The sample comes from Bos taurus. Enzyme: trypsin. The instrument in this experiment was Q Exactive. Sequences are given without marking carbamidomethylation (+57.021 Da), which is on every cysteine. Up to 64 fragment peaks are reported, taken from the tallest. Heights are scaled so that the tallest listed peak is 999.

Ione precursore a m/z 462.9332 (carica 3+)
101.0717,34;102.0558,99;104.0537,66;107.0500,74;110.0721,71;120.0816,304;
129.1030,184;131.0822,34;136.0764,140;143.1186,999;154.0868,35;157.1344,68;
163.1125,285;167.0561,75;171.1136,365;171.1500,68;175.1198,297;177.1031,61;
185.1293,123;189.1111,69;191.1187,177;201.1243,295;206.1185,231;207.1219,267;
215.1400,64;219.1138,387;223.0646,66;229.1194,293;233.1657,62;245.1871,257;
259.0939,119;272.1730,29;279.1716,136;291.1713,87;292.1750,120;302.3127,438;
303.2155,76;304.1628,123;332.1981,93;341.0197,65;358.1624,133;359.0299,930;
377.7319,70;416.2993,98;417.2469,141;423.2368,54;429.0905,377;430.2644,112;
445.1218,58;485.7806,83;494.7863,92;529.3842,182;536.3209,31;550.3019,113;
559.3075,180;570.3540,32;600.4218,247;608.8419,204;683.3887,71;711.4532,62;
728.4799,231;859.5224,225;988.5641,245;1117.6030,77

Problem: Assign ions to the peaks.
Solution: 101.0717 = Imm-Q | 102.0558 = Imm-E | 104.0537 = Imm-M | 143.1186 = a2 | 171.1136 = b2 | 175.1198 = y1 | 303.2155 = y2 | 358.1624 = VEE internal | 416.2993 = y3 | 430.2644 = y7(2+) | 485.7806 = y8-H2O(2+) | 494.7863 = y8(2+) | 529.3842 = y4 | 550.3019 = y9-H2O(2+) | 559.3075 = y9(2+) | 600.4218 = y5 | 608.8419 = y10(2+) | 711.4532 = y6-NH3 | 728.4799 = y6 | 859.5224 = y7 | 988.5641 = y8 | 1117.6030 = y9

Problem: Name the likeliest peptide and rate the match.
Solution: AVVEEMQALLKR
Probability correct: 99%